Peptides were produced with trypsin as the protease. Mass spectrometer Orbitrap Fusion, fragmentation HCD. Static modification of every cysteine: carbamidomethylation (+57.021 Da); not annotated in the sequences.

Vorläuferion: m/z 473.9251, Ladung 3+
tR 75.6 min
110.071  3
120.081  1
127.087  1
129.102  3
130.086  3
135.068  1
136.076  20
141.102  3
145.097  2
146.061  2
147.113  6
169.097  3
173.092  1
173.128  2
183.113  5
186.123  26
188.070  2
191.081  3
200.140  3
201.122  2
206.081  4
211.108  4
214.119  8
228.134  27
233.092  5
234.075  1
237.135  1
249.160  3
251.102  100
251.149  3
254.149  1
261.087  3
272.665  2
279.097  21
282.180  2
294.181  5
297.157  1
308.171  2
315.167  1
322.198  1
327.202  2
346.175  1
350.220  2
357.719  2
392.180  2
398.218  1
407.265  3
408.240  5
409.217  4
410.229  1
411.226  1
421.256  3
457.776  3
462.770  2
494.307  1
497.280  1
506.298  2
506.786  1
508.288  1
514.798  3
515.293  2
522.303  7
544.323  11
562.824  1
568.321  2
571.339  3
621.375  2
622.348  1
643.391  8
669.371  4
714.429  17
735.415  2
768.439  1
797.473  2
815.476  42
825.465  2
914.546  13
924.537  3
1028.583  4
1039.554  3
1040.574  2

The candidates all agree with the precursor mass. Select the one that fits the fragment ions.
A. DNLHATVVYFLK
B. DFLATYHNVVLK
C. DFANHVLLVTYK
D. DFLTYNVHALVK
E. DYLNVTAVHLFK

DYLNVTAVHLFK, choice E.

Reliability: confident, 99%
Fragment assignments: 147.113 (y1 +K); 294.181 (y2 +F); 407.265 (y3 +L); 544.323 (y4 +H); 272.665 (y4++); 643.391 (y5 +V); 322.198 (y5++); 714.429 (y6 +A); 357.719 (y6++); 815.476 (y7 +T); 408.240 (y7++); 914.546 (y8 +V); 457.776 (y8++); 1028.583 (y9 +N); 514.798 (y9++); 571.339 (y10++ +L); 279.097 (b2 +DY); 392.180 (b3 +L); 129.102 (y1-H2O); 130.086 (y1-NH3); 797.473 (y7-H2O); 562.824 (y10-NH3++); 261.087 (b2-H2O); 251.102 (a2); 145.097 (int. TA-CO); 173.092 (int. TA); 173.128 (int. VT-CO); 183.113 (int. VT-H2O); 186.123 (int. NV-CO); 200.140 (int. LN-CO); 201.122 (int. VT); 214.119 (int. NV); 228.134 (int. LN); 237.135 (int. VH); 251.149 (int. HL); 297.157 (int. NVT-H2O); 308.171 (int. AVH); 315.167 (int. NVT); 327.202 (int. LNV); 350.220 (int. VHL); 398.218 (int. HLF); 409.217 (int. TAVH); 421.256 (int. AVHL); 110.071 (imm. H); 120.081 (imm. F); 136.076 (imm. Y)